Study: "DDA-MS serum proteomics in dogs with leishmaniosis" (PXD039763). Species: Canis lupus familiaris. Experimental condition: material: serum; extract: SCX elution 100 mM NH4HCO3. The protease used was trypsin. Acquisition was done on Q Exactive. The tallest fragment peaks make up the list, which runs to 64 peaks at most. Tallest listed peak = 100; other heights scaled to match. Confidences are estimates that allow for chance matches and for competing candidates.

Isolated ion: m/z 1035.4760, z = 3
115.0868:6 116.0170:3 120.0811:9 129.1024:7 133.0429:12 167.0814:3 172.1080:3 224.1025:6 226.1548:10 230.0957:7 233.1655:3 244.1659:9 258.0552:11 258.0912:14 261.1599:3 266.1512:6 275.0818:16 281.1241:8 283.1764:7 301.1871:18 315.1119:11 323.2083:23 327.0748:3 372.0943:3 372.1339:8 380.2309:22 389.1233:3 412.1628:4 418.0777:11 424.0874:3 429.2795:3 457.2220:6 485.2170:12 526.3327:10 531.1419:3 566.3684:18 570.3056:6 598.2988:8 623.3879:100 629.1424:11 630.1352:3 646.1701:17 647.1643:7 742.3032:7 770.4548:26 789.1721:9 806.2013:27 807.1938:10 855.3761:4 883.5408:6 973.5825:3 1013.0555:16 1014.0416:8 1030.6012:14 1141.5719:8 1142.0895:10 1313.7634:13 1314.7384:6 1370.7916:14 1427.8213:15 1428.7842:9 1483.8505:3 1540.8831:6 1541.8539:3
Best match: C(cam)NC(cam)NNC(cam)PC(cam)PGC(cam)GLLGGPSVFIFPPK(cam)PK (prob. 0.70); alternatively something unlisted (prob. 0.30)
Measured neutral mass: 3103.406 Da
Annotation:
- 120.0811: imm(F)
- 129.1024: y_1-H2O+
- 133.0429: a_1+
- 226.1548: y_2-H2O+
- 230.0957: C(cam)P-CO internal
- 233.1655: FI-CO internal
- 244.1659: y_2+
- 258.0552: b_2-NH3+
- 258.0912: C(cam)P internal
- 261.1599: FI internal
- 275.0818: b_2+
- 283.1764: PK(cam) internal
- 315.1119: C(cam)PG internal
- 372.1339: NC(cam)P internal
- 380.2309: PPK(cam) internal
- 389.1233: NC(cam)N internal
- 412.1628: PC(cam)PG internal
- 418.0777: b_3-NH3+
- 429.2795: y_3+
- 485.2170: PGC(cam)GL internal
- 526.3327: y_4+
- 531.1419: b_4-H2O+
- 598.2988: PGC(cam)GLL internal
- 623.3879: y_5+
- 646.1701: b_5-NH3+
- 770.4548: y_6+
- 806.2013: b_6-NH3+
- 883.5408: y_7+
- 1013.0555: y_19++
- 1030.6012: y_8+
- 1313.7634: y_11+
- 1370.7916: y_12+
- 1427.8213: y_13+
- 1540.8831: y_14+